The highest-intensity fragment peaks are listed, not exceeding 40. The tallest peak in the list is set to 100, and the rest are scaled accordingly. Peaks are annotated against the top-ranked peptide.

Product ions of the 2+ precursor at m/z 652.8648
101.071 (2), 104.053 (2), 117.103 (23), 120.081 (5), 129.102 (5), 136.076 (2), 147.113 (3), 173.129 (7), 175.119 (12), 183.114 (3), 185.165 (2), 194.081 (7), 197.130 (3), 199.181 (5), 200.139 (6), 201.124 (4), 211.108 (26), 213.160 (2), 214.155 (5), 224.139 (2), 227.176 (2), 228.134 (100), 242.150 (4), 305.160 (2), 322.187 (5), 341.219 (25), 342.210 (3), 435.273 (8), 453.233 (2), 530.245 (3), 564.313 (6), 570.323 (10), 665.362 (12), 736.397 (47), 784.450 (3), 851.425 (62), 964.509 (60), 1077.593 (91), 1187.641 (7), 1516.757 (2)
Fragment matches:
y1 +R: 175.119
y2 +F: 322.187
y3 +I: 435.273
y4 +E: 564.313
y5 +T: 665.362
y6 +A: 736.397
y7 +D: 851.425
y8 +L: 964.509
y9 +L: 1077.593
b2 +VQ: 228.134
b3 +L: 341.219
y2-NH3: 305.160
y10-H2O: 1187.641
b2-NH3: 211.108
a2: 200.139
int(LL-CO): 199.181
int(QL-CO): 214.155
int(LL): 227.176
int(QL): 242.150
imm Q: 101.071
imm F: 120.081
Best candidate: VQLLDATEIFR
Estimated probability: 0.99
Modified residues: none; Chemical formula: C59H97N15O18; Calculated monoisotopic mass: 1303.7136 Da; Source protein: ER-derived vesicles protein ERV14 (ERV14, P53173); Protein positions: 89-99; Species: Saccharomyces cerevisiae

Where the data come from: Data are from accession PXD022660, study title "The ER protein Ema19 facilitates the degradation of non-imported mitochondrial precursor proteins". Species in the dataset: Chlamydomonas reinhardtii and Saccharomyces cerevisiae. Peptides were generated by digestion with trypsin. What were the spectra measured on? Q Exactive HF. Peaks come from MaxQuant's processed lists, in which most multiply charged fragments are given as 1+.